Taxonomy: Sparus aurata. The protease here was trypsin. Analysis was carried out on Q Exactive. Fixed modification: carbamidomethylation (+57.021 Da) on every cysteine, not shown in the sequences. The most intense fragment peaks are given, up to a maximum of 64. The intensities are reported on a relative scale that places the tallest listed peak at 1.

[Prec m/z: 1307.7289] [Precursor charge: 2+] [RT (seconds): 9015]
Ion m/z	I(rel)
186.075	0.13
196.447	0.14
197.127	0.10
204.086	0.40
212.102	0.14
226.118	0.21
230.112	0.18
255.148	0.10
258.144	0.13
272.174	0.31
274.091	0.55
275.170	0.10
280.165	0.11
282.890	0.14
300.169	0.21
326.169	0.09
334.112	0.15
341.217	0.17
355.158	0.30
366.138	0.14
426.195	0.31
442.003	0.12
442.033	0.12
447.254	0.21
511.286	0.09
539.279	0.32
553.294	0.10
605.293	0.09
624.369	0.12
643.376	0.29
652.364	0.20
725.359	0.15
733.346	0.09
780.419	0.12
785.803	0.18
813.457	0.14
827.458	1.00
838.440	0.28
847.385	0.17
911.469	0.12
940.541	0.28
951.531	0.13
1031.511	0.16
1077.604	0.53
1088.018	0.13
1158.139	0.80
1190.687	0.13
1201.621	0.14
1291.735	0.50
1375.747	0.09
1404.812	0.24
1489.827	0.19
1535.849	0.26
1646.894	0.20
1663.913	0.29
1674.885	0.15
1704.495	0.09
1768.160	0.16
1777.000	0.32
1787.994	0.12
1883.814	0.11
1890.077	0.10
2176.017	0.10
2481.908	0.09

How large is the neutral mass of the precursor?
The m/z less the proton mass (1.00728), all multiplied by 2, is 2613.443 Da.

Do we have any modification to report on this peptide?
No, none to report.

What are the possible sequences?
1. WLPAGEALLQMITIHLPSPVTAQK [99%]

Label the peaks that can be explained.
275.17 y_2, 447.25 y_4, 643.38 y_6, 827.46 y_8, 940.54 y_9, 1077.60 y_10, 1190.69 y_11, 1291.74 y_12, 1404.81 y_13, 1535.85 y_14, 1663.91 y_15, 1777.00 y_16, 1890.08 y_17, 1158.14 y_22++, 300.17 b_2, 725.36 b_7, 838.44 b_8, 951.53 b_9, 1674.89 b_15, 1787.99 b_16, 258.14 y_2-NH3, 1646.89 y_15-NH3, 272.17 a_2, 197.13 int PV, 226.12 int PAG, 355.16 int PAGE, 426.20 int PAGEA, 539.28 int PAGEAL, 553.29 int PSPVTA

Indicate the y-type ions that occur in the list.
y2, y4, y6, y8, y9, y10, y11, y12, y13, y14, y15, y16, y17 and y22.

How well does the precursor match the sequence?
The error is +3.1 ppm, given a calculated m/z of 1307.7249.

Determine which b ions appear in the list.
b2, b7, b8, b9, b15 and b16.